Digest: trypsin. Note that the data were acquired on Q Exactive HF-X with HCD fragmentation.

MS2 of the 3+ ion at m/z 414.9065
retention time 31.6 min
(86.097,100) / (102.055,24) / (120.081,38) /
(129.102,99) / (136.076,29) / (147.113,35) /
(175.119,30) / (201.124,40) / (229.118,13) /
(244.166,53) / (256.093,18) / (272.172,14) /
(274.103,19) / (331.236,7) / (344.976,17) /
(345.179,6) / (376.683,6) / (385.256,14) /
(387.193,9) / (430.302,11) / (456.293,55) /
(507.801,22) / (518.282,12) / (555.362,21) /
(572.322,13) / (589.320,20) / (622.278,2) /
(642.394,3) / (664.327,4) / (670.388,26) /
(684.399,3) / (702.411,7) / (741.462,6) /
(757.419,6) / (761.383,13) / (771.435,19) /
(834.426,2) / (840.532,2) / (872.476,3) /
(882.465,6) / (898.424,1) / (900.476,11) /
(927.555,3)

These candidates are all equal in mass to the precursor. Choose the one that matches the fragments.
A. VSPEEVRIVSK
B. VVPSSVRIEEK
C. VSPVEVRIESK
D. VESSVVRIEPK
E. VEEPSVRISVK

The answer is VESSVVRIEPK, option D.

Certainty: confident, 99%
Peak annotations: 86.097 imm(L/I) | 102.055 imm(E) | 129.102 y1-H2O | 147.113 y1 | 201.124 a2 | 229.118 b2 | 244.166 y2 | 507.801 y9²⁺ | 572.322 y10²⁺ | 642.394 y5 | 741.462 y6 | 757.419 b7 | 840.532 y7 | 927.555 y8
Probably co-isolated: ASDVALPR [z=2] - 175.119 y1 | 272.172 y2 | 274.103 b3 | 385.256 y3 | 456.293 y4 | 555.362 y5 | 670.388 y6